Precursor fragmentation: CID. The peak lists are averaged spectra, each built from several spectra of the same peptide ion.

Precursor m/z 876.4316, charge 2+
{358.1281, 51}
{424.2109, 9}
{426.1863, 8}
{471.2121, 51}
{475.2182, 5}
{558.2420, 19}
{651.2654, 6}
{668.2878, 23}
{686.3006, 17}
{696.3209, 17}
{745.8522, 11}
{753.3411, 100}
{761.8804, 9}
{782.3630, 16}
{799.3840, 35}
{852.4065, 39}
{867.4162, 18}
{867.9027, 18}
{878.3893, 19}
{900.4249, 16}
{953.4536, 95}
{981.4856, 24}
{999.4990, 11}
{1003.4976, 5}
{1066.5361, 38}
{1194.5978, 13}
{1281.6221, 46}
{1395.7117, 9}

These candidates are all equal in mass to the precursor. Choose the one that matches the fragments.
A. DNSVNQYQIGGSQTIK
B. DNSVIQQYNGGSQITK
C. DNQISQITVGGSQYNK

Choice C (DNQISQITVGGSQYNK). Matched ions (b and y): 1 for A, 1 for B and 16 for C.

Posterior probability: 99%
Ion assignments: {"y3": 424.2109, "y6": 696.3209, "y7": 753.3411, "y8": 852.4065, "y9": 953.4536, "y10": 1066.5361, "y11": 1194.5978, "y12": 1281.6221, "y14(2+)": 761.8804, "b3": 358.1281, "b4": 471.2121, "b5": 558.2420, "b6": 686.3006, "b7": 799.3840, "b8": 900.4249, "b9": 999.4990, "b6-18": 668.2878, "b7-17": 782.3630, "b9-18": 981.4856, "p-18(2+)": 867.4162, "p-17(2+)": 867.9027}